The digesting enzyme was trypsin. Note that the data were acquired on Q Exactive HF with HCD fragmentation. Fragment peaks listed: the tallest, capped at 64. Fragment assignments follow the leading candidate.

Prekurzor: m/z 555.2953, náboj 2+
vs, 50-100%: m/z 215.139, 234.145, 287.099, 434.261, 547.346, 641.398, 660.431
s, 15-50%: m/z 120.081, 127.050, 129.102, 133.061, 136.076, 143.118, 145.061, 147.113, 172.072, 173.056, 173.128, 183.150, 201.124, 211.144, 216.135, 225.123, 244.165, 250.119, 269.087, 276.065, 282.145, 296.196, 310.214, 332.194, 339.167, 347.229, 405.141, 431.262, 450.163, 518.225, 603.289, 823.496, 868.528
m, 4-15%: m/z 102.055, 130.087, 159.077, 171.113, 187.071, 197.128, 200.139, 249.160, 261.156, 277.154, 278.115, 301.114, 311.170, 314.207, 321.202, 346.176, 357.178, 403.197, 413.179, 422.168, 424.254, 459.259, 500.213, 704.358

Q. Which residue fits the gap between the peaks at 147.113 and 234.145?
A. Gap 87.032: serine (S), residue mass 87.032.

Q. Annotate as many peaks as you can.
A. 147.11 (y1); 234.15 (y2); 347.23 (y3); 434.26 (y4); 547.35 (y5); 660.43 (y6); 823.50 (y7); 173.06 (b2); 287.10 (b3); 450.16 (b4); 129.10 (y1-18); 130.09 (y1-17); 216.14 (y2-18); 269.09 (b3-18); 145.06 (a2); 422.17 (a4); 172.07 (internal GN); 173.13 (internal IS-28); 201.12 (internal IS); 249.16 (internal YI-28); 250.12 (internal NY-28); 277.15 (internal YI); 278.12 (internal NY); 296.20 (internal IIS-18); 314.21 (internal IIS); 136.08 (Y immonium)

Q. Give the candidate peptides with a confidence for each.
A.
1. DGNYIISISK (99%)